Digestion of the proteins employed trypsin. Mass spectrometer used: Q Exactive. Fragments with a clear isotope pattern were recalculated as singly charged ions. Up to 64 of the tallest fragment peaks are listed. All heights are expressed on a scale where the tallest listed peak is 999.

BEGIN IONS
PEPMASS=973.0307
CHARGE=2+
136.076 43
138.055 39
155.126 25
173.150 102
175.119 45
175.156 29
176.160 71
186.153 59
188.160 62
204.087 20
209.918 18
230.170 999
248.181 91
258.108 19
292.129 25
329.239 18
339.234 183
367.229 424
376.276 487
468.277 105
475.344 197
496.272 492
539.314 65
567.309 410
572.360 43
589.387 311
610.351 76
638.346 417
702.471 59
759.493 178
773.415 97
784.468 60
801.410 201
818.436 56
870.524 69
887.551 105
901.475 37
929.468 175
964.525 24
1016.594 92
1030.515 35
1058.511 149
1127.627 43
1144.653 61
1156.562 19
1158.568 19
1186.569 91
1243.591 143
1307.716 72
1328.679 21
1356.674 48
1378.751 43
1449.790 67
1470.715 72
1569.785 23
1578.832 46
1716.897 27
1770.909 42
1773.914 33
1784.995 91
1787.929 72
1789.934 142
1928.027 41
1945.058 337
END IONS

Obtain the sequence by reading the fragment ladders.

Precursor at m/z 973.0307 and 2+, hence neutral mass 1944.047 Da.

The y ladder begins at 19.018 (water plus a proton) and is read from the C-terminus:
y1 376.276: +357.258 = K(+229.16)
y2 475.344: +99.068 = V
y3 589.387: +114.043 = N
y4 702.471: +113.084 = L/I
y5 759.493: +57.022 = G
y6 887.551: +128.058 = Q
y7 1016.594: +129.043 = E
y8 1144.653: +128.059 = Q
y9 1307.716: +163.063 = Y
y10 1378.751: +71.035 = A
y11 1449.790: +71.039 = A
y12 1578.832: +129.042 = E
End of the y ladder to MH+: 366.22 = H with the terminal +229.16

The b series goes from the N-terminus, and its starting value is a proton (1.007):
b1 367.229: +366.222 = H with the terminal +229.16
b2 496.272: +129.043 = E
b3 567.309: +71.037 = A
b4 638.346: +71.037 = A
b5 801.410: +163.064 = Y
b6 929.468: +128.058 = Q
b7 1058.511: +129.043 = E
b8 1186.569: +128.058 = Q
b9 1243.591: +57.022 = G
b10 1356.674: +113.083 = L/I
b11 1470.715: +114.041 = N
b12 1569.785: +99.070 = V
Remaining mass between the last b ion and MH+ - H2O: 357.26 = K(+229.16)

Peptide matched to the spectrum: [TMT6plex]-HEAAYQEQGINVK[TMT6plex], computed mass 1944.047 Da. The ladders do not distinguish L from I.

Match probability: 99%
Marked peaks: 230.170 is cleaved tag | 496.272 is b2 | 376.276 is y1 | 367.229 is b1 | 638.346 is b4 | 567.309 is b3 | 1945.058 is prec | 589.387 is y3 | 801.410 is b5 | 475.344 is y2 | 339.234 is a1 | 759.493 is y5 | 929.468 is b6 | 1058.511 is b7 | 1243.591 is b9 | 887.551 is y6 | 468.277 is a2 | 773.415 is a5 | 1016.594 is y7 | 1186.569 is b8 | 610.351 is a4 | 1470.715 is b11 | 1307.716 is y9 | 870.524 is y6-NH3 | 1449.790 is y11 | 539.314 is a3 | 1144.653 is y8 | 702.471 is y4 | 1356.674 is b10 | 1578.832 is y12 | 1378.751 is y10 | 136.076 is imm. Y | 1127.627 is y8-NH3 | 572.360 is y3-NH3 | 901.475 is a6 | 1030.515 is a7 | 292.129 is YQ internal | 964.525 is prec-NH3++ | 1569.785 is b12 | 1328.679 is a10 | 258.108 is QE internal | 1158.568 is a8